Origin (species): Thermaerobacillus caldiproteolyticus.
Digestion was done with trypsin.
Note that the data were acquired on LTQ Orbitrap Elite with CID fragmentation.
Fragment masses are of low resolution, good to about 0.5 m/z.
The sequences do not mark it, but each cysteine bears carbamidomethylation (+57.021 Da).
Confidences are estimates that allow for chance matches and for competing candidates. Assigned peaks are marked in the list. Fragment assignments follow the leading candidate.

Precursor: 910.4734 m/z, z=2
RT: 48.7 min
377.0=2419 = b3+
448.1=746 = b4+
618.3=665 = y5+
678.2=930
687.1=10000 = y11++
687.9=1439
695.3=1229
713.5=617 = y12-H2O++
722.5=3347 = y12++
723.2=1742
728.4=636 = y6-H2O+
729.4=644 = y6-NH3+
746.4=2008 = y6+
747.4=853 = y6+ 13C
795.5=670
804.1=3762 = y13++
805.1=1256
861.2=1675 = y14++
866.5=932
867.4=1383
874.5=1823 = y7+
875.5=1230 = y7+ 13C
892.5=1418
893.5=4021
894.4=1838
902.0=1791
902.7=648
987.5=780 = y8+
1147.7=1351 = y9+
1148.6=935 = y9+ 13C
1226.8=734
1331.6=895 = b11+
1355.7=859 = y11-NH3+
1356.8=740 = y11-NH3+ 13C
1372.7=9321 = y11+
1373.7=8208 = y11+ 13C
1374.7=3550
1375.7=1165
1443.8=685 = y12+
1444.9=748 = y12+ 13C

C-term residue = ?
Lysine, i.e. K.

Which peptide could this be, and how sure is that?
{"VNYAPQCLKQEQTLK": "secure, 99%"}

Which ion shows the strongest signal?
The identity of the m/z 687.1 peak is y11++: the last 11 residues (PQCLKQEQTLK), charge 2+.